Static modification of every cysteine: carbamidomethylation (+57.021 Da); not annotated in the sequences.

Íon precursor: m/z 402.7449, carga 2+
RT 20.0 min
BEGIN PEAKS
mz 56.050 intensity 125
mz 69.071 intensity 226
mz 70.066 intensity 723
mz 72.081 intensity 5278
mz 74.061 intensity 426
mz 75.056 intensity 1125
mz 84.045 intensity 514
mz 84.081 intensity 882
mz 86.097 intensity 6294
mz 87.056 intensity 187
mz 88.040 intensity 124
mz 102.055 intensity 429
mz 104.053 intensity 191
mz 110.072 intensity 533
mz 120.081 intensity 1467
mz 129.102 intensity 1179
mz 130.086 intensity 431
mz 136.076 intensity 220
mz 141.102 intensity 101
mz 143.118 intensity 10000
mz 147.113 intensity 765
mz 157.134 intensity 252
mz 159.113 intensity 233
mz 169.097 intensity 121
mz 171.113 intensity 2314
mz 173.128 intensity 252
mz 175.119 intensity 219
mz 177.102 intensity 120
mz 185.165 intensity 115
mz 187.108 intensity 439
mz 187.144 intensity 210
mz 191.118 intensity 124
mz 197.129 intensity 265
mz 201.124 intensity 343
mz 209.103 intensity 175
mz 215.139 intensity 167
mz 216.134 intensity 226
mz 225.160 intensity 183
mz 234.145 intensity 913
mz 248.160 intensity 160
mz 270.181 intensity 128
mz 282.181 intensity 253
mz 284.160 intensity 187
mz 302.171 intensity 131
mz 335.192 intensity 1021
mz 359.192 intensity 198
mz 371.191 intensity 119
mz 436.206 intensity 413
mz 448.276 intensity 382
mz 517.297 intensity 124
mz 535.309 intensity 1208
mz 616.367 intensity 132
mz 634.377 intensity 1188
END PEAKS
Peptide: GIVSLTSK
Probability correct: 0.99
Mods: none
Elemental formula: C35H65N9O12
Calculated monoisotopic mass: 803.4753 Da
Precursor mass error: -0.0 ppm
Share of listed intensity explained: 81%
From protein: Lipoprotein (VSAL_I1297, B6EK32)
Position in protein: 61-68
Neutral mass: 803.475 Da
Order not fixed by the main ion series: G1-I2
Labelled peaks: 72.081 V immonium | 74.061 T immonium | 84.081 K-NH3 immonium | 86.097 L/I immonium | 129.102 y1-H2O | 130.086 y1-NH3 | 143.118 a2 | 147.113 y1 | 159.113 internal VS-CO | 169.097 internal VS-H2O | 171.113 b2 | 173.128 internal SL-CO | 187.108 internal VS | 187.144 internal LT-CO | 197.129 internal LT-H2O | 201.124 internal SL | 215.139 internal LT | 216.134 y2-H2O | 234.145 y2 | 270.181 b3 | 284.160 internal SLT-H2O | 302.171 internal SLT | 335.192 y3 | 448.276 y4 | 517.297 y5-H2O | 535.309 y5 | 616.367 y6-H2O | 634.377 y6

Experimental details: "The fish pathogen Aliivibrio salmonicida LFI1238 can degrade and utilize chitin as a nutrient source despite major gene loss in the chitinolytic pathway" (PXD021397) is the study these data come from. Sample source (organism): Aliivibrio salmonicida LFI1238. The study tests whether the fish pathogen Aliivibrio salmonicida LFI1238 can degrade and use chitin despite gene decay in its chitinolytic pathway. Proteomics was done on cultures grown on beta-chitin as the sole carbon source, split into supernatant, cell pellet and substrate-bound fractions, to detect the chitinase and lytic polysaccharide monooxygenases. Experimental condition: strain: LFI1238; medium: minimal medium with 1% beta-chitin as sole carbon source; time: mid-exponential phase. The peptides result from digestion with trypsin. Fragmentation by HCD; spectra measured on Q Exactive.